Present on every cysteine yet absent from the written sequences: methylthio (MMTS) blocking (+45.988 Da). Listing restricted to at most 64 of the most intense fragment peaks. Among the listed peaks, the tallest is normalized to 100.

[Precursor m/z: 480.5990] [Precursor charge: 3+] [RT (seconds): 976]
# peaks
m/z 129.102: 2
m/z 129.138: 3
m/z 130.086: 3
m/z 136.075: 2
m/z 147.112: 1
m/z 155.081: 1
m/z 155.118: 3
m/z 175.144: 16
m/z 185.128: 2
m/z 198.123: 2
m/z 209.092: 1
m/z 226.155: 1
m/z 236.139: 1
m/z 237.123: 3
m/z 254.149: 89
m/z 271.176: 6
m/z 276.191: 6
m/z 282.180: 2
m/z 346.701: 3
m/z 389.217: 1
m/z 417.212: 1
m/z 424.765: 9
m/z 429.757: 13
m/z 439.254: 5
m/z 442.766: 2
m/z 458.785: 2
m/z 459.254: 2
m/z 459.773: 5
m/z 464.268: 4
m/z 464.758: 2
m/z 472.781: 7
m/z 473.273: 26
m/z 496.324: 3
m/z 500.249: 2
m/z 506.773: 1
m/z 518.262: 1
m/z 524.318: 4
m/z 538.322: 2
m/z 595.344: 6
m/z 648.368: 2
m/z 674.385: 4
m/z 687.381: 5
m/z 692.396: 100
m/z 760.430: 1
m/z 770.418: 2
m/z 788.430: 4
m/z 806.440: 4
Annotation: y1 +K = 147.112 | y4 +HLV = 496.324 | y8²⁺ = 506.773 | y1-NH3 = 130.086 | a2 = 129.102
Interpretation: VGTAVHNQHHLVK
Probability: 90%
Runners-up: none close
Precursor mass error: -2.9 ppm
From protein: Sigma 54 modulation/S30EA ribosomal protein C-terminal domain-containing protein (AXG93_1513s1140, A0A176W9G9)
Residues: 122-134
Organism: Marchantia polymorpha
Neutral mass: 1438.775 Da

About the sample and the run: The sample was sourced from Marchantia polymorpha. The peptides come from proteins digested with trypsin. Setup: Orbitrap Exploris 480, HCD.